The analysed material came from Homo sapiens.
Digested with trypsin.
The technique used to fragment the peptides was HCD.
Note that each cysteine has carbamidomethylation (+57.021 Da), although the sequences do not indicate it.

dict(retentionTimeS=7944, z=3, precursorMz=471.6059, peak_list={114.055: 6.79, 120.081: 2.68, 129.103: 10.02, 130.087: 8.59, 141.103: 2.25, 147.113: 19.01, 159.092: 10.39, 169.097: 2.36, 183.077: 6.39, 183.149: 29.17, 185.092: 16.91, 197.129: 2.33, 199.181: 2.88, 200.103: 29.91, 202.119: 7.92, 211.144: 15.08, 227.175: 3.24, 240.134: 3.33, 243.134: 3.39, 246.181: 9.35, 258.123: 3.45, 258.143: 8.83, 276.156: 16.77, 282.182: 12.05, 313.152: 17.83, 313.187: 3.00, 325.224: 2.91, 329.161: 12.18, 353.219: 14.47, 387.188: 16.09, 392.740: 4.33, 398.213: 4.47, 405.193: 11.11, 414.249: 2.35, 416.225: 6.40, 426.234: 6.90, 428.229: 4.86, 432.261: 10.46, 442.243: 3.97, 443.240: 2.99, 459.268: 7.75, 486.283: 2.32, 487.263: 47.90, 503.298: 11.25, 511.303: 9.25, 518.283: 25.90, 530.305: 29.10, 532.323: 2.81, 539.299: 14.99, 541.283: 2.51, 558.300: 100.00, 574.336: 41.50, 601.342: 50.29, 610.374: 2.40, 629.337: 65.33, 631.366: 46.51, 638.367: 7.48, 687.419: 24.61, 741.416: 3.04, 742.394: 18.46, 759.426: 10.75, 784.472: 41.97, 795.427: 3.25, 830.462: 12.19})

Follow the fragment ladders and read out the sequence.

Given a precursor m/z of 471.6059 and a charge of 3+, the neutral mass equals 1411.796 Da.

Reading from the C-terminal end, the y series starts at water plus a proton (19.018):
y1 147.113: +128.095 = K
y2 246.181: +99.068 = V
y3 432.261: +186.080 = W
y4 503.298: +71.037 = A
y5 574.336: +71.038 = A
y6 687.419: +113.083 = L/I
y7 784.472: +97.053 = P
Interval from the last y ion to the full peptide (MH+): 628.33 = a gap, not read here

b series, N-terminal end first, starting from the mass of a proton (1.007):
b? 416.225: +415.218 = a gap, not read here
b? 487.263: +71.038 = A
b? 558.300: +71.037 = A
b? 629.337: +71.037 = A

Sequence with mass gaps: {415.218}AAAPLAAWVK. I and L are not distinguished.

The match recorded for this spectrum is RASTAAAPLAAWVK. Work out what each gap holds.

Gap 415.218 -> RAST (415.218)
The whole peptide comes to 1411.794 Da, against 1411.796 measured.

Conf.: almost certain
Fragment matches: 147.113 y1 +K | 246.181 y2 +V | 432.261 y3 +W | 503.298 y4 +A | 574.336 y5 +A | 687.419 y6 +L | 784.472 y7 +P | 392.740 y7(2+) | 416.225 b4 | 487.263 b5 +A | 558.300 b6 +A | 629.337 b7 +A | 129.103 y1-H2O | 130.087 y1-NH3 | 414.249 y3-H2O | 398.213 b4-H2O | 200.103 b4-NH3(2+) | 459.268 a5 | 530.305 a6 | 601.342 a7 | 141.103 internal AP-CO | 169.097 internal AP | 183.149 internal PL-CO | 211.144 internal PL | 240.134 internal AAP | 258.123 internal AW | 282.182 internal APL | 329.161 internal AAW | 353.219 internal AAPL | 428.229 internal AAWV | 442.243 internal LAAW | 539.299 internal PLAAW | 638.367 internal PLAAWV | 159.092 imm. W